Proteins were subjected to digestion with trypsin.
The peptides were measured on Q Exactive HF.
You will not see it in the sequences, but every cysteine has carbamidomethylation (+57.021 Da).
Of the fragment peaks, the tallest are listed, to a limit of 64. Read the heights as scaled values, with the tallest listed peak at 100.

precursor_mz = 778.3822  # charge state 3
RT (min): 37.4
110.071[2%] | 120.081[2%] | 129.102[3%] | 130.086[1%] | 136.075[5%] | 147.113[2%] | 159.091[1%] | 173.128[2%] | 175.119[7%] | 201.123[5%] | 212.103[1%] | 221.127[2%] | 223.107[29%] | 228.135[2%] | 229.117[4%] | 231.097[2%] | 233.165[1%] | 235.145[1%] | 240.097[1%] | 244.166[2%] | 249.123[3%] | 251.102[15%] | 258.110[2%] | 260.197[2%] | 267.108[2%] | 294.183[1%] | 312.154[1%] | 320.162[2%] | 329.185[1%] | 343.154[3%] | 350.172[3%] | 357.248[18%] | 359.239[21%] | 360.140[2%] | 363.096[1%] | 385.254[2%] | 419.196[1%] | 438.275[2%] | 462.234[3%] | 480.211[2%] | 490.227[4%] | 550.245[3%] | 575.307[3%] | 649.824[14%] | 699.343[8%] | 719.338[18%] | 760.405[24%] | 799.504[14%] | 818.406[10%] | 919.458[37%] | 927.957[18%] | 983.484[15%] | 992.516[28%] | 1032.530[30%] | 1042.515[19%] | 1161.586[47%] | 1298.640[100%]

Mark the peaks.
110.071 (Imm-H) | 129.102 (y1-H2O+) | 130.086 (y1-NH3+) | 136.075 (Imm-Y) | 147.113 (y1+) | 173.128 (internal TV-CO) | 201.123 (internal TV) | 223.107 (a2+) | 228.135 (internal LN) | 229.117 (internal VE) | 231.097 (internal ET) | 251.102 (b2+) | 260.197 (y2+) | 267.108 (internal HE) | 350.172 (b3+) | 357.248 (y3+) | 360.140 (internal ETE) | 363.096 (internal CSD) | 649.824 (y11++) | 719.338 (y6+) | 818.406 (y7+) | 919.458 (y8+) | 927.957 (y16++) | 983.484 (y17-H2O++) | 1032.530 (y9+) | 1161.586 (y10+) | 1298.640 (y11+)

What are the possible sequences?
SYVETELNVHELTVCSDPLK
Estimated confidence: 99%

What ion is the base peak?
That peak, m/z 1298.640, is y11+: the last 11 residues (HELTVCSDPLK), charge 1+.

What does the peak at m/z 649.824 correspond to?
Ion: y11++. m/z: 649.824. Corresponds to the last 11 residues (HELTVCSDPLK), charge 2+.